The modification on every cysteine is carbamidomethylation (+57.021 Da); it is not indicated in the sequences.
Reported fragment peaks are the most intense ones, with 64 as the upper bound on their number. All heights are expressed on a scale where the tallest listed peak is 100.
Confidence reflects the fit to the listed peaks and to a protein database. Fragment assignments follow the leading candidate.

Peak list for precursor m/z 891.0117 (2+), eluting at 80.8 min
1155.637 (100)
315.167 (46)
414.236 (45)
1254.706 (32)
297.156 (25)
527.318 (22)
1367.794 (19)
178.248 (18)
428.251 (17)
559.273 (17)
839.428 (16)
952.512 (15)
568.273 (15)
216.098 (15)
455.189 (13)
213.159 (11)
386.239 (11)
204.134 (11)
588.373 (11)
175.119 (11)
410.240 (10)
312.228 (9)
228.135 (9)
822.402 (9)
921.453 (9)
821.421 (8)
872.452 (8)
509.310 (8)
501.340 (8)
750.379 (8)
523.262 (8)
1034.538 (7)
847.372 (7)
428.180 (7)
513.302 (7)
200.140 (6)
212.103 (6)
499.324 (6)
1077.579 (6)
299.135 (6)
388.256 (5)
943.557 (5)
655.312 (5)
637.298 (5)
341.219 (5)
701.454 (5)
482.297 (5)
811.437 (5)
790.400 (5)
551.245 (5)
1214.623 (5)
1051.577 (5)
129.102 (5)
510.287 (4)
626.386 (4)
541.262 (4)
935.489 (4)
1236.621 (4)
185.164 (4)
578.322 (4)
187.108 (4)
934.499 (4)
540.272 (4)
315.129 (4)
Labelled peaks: 204.134 y2, 388.256 y4, 501.340 y5, 588.373 y6, 701.454 y7, 943.557 y9, 1155.637 y11, 578.322 y11++, 1254.706 y12, 1367.794 y13, 187.108 b2, 315.167 b3, 414.236 b4, 527.318 b5, 626.386 b6, 952.512 b9, 129.102 y1-H2O, 297.156 b3-H2O, 509.310 b5-H2O, 510.287 b5-NH3, 934.499 b9-H2O, 935.489 b9-NH3, 386.239 a4, 499.324 a5, 185.164 internal VI-CO, 200.140 internal QV-CO, 213.159 internal VI, 216.098 internal SQ, 228.135 internal QV, 312.228 internal VIV, 341.219 internal QVI, 428.251 internal SQVI, 455.189 internal PDNQ, 568.273 internal PDNQL
Possible peptides:
- VSQVIVPDNQLSLAIGK 99%
Mods: none; Monoisotopic mass: 1780.0094 Da; Precursor mass error: -0.3 ppm; Share of listed intensity explained: 70%; Bond coverage: 12 of 16; Neutral mass: 1780.009 Da; Residues the ladder does not order: V1-S2, P7-D8, A14-I15, G16-K17

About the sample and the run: The sample analysed here came from Moorella thermoacetica ATCC 39073. Enzymatic digestion was performed using trypsin. Instrument = Orbitrap Fusion Lumos; fragmentation = HCD.